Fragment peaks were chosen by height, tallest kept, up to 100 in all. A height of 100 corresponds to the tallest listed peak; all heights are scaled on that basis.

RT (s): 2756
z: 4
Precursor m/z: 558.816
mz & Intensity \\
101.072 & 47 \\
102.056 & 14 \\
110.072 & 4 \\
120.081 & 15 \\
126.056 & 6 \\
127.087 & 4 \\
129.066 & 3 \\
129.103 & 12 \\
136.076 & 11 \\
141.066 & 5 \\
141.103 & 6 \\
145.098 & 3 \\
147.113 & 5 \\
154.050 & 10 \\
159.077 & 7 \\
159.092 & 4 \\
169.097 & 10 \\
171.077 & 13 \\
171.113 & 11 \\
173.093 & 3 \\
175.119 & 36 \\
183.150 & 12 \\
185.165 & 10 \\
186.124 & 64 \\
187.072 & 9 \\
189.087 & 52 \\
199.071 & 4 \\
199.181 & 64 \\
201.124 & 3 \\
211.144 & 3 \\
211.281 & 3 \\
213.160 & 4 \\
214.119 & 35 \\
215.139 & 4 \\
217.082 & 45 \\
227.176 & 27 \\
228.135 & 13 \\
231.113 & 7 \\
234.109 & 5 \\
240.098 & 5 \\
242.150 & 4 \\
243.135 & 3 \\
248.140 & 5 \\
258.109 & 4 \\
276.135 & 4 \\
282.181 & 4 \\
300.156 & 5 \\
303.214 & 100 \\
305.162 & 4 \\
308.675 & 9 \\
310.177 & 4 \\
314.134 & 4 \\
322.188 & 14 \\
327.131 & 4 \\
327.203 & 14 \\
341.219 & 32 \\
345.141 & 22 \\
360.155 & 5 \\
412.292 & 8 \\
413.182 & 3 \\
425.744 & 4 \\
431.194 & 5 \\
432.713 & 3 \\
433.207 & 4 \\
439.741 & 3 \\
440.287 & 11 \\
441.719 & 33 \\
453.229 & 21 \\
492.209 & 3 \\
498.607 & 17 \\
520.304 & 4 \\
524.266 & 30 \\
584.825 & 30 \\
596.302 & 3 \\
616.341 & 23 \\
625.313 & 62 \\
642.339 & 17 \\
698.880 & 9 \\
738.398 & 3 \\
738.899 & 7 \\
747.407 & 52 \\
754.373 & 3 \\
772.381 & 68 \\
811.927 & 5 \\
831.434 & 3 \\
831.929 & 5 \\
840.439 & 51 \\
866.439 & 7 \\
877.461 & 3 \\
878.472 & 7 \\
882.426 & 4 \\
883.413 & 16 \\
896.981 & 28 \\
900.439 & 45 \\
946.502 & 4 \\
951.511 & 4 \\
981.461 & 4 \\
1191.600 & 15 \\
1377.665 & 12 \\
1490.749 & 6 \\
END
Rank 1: IINVIGEPIDERGPIPTDKR - firm
PTMs: none
Formula: C98H166N28O31
Intensity explained: 39%
Bond coverage: 13 of 19
Protein: ATP synthase subunit beta (LOC116305101, A0A6P8IV21)
Residues: 172-191
Peak assignments:
102.056,Imm-E
175.119,y1
199.181,a2
227.176,b2
300.156,int. IGE
303.214,y2
308.675,y5(2+)
314.134,int. PTD
327.203,int. INV
341.219,b3
412.292,a4
440.287,b4
498.607,y13(3+)
520.304,y9(2+)
584.825,y10(2+)
616.341,y5
642.339,y11(2+)
698.880,y12(2+)
738.398,y13-18(2+)
738.899,y13-17(2+)
747.407,y13(2+)
811.927,y14(2+)
831.434,y15-18(2+)
831.929,y15-17(2+)
840.439,y15(2+)
896.981,y16(2+)

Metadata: The sample originates from Actinia fragacea. Conditions of this sample: extract: SDT buffer protein extract, trypsin digest. The peptides come from proteins digested with trypsin. Instrument used: Q Exactive HF. Fragmentation used: HCD.